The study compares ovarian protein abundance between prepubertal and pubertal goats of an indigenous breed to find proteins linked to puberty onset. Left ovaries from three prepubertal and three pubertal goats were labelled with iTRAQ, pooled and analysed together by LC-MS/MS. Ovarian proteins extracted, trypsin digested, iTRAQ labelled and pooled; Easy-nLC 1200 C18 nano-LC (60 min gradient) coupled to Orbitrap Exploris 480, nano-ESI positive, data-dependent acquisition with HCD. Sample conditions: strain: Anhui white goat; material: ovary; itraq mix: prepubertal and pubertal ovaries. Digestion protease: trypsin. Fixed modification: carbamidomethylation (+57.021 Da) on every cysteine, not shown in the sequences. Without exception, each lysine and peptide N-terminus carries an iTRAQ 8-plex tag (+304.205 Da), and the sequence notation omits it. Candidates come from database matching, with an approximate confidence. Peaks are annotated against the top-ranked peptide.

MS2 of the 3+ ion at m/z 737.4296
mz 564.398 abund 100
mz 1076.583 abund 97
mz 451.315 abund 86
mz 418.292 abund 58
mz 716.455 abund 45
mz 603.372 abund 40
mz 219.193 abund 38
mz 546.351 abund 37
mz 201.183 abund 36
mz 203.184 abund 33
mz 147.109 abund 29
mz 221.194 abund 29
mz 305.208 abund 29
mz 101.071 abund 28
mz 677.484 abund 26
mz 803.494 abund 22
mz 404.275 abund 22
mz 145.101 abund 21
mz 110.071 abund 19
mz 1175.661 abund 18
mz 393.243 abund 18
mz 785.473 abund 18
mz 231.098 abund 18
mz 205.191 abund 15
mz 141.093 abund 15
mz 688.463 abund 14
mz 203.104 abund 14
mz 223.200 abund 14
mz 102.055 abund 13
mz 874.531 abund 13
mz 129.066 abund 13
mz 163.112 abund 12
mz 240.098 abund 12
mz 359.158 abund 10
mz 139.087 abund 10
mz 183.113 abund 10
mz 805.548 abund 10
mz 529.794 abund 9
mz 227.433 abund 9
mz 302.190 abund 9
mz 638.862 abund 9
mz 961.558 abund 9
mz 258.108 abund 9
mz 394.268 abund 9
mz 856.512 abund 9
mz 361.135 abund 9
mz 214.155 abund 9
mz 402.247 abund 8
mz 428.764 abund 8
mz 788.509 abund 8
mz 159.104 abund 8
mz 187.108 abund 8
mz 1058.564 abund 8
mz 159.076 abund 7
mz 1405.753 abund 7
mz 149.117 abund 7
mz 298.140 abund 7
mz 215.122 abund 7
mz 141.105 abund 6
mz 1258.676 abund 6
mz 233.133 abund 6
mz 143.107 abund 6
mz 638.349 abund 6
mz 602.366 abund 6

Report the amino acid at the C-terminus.
Lysine [K].

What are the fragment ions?
451.315 is y1, 564.398 is y2, 677.484 is y3, 805.548 is y4, 418.292 is b1, 546.351 is b2, 603.372 is b3, 716.455 is b4, 803.494 is b5, 874.531 is b6, 961.558 is b7, 1076.583 is b8, 1175.661 is b9, 1405.753 is b11, 788.509 is y4-NH3, 785.473 is b5-H2O, 856.512 is b6-H2O, 1058.564 is b8-H2O, 1258.676 is b10-H2O, 688.463 is a4, 159.076 is internal-SA, 203.104 is internal-TE-CO, 231.098 is internal-TE, 240.098 is internal-EQ-H2O, 258.108 is internal-EQ, 361.135 is internal-SASD, 101.071 is immonium Q, 102.055 is immonium E

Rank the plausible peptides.
- LQGLSASDVTEQIIK | confident, 99%

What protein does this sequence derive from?
Methyl-CpG binding domain protein 2 (MBD2, A0A452E908), residues 290 to 304 (not unique: other genes encoding it, 2).

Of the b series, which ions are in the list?
b1, b2, b3, b4, b5, b6, b7, b8, b9 and b11.

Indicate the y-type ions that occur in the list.
y1, y2, y3 and y4.